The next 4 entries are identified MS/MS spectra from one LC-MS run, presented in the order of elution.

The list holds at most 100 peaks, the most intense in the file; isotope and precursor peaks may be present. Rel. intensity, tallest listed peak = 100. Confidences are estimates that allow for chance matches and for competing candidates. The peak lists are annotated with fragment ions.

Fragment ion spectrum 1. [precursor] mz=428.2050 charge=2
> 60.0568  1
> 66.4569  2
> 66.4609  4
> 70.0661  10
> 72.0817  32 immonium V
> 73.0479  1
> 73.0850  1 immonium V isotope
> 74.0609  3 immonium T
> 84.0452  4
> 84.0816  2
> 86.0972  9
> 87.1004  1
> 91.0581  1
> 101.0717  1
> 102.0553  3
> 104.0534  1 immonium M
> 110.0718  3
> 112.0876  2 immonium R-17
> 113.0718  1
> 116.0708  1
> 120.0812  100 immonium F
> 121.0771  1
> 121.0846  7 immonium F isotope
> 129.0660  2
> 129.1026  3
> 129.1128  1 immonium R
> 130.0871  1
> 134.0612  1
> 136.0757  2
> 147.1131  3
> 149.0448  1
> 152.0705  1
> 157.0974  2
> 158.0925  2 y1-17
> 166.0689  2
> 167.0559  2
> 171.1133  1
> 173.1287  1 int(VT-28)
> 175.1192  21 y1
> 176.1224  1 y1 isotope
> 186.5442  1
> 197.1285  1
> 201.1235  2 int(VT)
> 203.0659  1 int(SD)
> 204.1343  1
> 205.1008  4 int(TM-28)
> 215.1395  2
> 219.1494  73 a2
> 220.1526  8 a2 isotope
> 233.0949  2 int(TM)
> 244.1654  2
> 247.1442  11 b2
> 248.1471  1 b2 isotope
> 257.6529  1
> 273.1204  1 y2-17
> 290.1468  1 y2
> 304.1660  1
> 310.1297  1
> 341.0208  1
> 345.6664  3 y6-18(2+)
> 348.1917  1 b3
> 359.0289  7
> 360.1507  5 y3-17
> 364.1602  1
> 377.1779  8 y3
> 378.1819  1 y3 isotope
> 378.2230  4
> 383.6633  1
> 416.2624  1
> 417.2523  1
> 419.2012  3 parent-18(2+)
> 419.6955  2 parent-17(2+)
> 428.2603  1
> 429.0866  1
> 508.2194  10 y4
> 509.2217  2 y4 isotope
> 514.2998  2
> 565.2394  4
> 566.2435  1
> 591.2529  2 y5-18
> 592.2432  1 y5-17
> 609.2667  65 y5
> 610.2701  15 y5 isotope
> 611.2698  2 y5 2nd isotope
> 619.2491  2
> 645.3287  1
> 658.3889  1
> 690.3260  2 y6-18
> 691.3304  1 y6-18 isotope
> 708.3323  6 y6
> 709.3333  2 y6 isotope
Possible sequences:
#1 FVTMSDR	near certain
Calculated monoisotopic mass: 854.3956 Da
Bond coverage: 6 of 6
Neutral mass: 854.395 Da
Order not shown by the fragments: none

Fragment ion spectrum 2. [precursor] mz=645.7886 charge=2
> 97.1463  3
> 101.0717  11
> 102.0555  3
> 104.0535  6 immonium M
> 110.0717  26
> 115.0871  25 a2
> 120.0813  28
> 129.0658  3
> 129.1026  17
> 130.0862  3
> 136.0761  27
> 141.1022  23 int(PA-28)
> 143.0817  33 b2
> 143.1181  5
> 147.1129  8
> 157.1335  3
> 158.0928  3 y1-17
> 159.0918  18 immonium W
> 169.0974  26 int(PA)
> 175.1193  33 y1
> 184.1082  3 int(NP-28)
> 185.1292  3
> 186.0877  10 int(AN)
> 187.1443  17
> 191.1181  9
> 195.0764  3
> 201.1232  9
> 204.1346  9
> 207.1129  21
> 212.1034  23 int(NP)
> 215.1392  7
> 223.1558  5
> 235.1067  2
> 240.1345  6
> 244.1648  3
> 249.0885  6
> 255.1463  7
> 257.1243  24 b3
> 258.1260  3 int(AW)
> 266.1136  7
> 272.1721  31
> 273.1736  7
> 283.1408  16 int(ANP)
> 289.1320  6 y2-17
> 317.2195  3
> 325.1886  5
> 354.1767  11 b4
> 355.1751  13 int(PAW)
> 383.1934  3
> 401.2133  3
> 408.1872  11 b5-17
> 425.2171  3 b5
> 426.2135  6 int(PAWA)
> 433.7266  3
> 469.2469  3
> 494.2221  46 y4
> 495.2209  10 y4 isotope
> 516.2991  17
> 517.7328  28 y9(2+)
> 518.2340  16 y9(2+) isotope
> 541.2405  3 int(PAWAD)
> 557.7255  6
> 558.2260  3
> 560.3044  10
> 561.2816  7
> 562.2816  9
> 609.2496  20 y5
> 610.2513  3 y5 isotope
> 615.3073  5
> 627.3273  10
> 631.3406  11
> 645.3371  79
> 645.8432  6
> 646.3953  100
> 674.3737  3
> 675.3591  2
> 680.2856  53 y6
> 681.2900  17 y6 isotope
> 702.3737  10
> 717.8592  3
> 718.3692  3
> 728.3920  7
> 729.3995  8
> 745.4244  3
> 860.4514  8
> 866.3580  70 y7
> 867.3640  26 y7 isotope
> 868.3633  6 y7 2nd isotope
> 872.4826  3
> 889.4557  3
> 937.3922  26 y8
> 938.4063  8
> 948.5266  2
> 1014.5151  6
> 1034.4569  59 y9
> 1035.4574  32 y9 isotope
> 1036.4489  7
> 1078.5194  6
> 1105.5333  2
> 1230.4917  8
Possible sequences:
#1 AANPAWADGMMR	near certain
Calculated monoisotopic mass: 1289.5645 Da
Bond coverage: 8 of 11
Neutral mass: 1289.563 Da
Order not shown by the fragments: G9-M11
Probable co-eluting peptide: IKGNHNAMLSGIAAAEAAAK, 3+, precursor 646.68. Ions: 147.11 (y1); 560.30 (y6); 631.34 (y7); 702.37 (y8); 872.48 (y10)

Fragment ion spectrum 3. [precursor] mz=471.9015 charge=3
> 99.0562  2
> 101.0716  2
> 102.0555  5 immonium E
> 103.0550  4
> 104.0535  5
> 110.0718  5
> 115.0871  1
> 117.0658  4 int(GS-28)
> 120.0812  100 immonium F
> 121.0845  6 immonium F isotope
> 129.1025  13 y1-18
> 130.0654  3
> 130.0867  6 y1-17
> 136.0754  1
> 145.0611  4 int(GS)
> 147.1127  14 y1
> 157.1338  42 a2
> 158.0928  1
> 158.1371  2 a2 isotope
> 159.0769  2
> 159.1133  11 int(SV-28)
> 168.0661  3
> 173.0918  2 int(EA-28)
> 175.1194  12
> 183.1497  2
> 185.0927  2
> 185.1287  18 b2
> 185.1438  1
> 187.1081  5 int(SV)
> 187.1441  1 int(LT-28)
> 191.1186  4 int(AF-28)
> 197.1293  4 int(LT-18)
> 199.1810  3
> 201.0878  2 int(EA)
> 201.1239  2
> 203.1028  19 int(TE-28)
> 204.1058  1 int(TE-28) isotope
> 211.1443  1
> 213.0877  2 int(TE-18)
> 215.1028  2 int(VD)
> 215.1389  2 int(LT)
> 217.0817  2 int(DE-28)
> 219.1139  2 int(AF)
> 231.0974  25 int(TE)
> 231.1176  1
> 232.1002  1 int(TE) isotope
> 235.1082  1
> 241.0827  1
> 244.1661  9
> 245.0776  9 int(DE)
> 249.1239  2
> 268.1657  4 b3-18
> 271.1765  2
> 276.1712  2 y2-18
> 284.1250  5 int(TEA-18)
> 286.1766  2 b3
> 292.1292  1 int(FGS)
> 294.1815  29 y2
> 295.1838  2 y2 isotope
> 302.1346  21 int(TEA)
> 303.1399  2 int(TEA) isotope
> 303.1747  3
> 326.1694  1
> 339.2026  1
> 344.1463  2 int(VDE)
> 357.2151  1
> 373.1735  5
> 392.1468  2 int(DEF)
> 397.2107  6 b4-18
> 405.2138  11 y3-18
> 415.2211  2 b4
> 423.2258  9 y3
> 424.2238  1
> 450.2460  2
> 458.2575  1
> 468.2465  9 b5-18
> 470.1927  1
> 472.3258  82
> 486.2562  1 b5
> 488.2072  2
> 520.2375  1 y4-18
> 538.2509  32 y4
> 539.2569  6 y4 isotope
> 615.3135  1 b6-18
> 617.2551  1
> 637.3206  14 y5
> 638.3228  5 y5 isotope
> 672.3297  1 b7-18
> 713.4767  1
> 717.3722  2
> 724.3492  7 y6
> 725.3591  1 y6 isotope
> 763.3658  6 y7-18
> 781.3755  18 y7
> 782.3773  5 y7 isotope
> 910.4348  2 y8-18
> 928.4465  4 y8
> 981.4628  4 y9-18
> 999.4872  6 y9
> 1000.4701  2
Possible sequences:
#1 ALTEAFGSVDEFK	near certain
Calculated monoisotopic mass: 1412.6824 Da
Bond coverage: 11 of 12
Neutral mass: 1412.683 Da
Order not shown by the fragments: A1-L2

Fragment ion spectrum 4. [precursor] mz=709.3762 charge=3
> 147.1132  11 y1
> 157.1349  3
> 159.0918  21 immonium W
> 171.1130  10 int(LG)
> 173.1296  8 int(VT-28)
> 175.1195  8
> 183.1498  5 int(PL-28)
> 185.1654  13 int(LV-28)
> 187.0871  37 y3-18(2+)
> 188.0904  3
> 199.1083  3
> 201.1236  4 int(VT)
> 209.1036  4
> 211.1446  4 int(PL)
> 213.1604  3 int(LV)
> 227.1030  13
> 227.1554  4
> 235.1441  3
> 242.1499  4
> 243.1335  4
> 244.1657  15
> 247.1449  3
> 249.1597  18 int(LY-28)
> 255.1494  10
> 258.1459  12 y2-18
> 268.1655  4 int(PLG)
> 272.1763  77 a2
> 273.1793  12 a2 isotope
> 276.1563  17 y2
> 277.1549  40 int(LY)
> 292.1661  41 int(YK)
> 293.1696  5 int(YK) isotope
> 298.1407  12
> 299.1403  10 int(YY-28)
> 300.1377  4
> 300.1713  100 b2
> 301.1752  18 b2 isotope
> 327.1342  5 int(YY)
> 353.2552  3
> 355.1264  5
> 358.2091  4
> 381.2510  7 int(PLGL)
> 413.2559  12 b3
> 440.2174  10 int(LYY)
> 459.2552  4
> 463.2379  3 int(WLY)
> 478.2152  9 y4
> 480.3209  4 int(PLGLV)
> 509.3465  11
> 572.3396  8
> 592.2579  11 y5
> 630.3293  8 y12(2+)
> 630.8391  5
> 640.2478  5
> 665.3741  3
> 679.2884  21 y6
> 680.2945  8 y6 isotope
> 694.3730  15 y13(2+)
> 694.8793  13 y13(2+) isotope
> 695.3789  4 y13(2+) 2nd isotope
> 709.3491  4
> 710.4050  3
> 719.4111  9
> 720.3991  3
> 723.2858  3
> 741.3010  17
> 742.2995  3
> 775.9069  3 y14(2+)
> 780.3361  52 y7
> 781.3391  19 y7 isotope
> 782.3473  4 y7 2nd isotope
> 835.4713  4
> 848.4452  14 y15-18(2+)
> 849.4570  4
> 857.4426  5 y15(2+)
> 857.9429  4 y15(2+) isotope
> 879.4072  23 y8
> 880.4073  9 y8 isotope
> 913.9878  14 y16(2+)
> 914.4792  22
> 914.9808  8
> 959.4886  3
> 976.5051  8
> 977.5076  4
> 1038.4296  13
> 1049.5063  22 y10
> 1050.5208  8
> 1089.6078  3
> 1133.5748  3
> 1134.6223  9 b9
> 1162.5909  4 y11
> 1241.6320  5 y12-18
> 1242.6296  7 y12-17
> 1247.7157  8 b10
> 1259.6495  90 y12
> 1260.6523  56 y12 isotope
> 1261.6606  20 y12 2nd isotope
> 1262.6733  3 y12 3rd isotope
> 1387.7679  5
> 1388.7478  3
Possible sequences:
#1 LWLYYKPLGLVTSNSDEK	near certain
Calculated monoisotopic mass: 2125.1096 Da
Bond coverage: 15 of 17
Neutral mass: 2125.107 Da
Order not shown by the fragments: L1-W2, S15-D16

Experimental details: Species: Paracoccus denitrificans PD1222. Experimental condition: strain: PD1222; material: cells; time: mid-exponential phase; extract: SDS lysate, tryptic peptides (SP3). Proteolysis was carried out with trypsin. Instrument of acquisition: Q Exactive.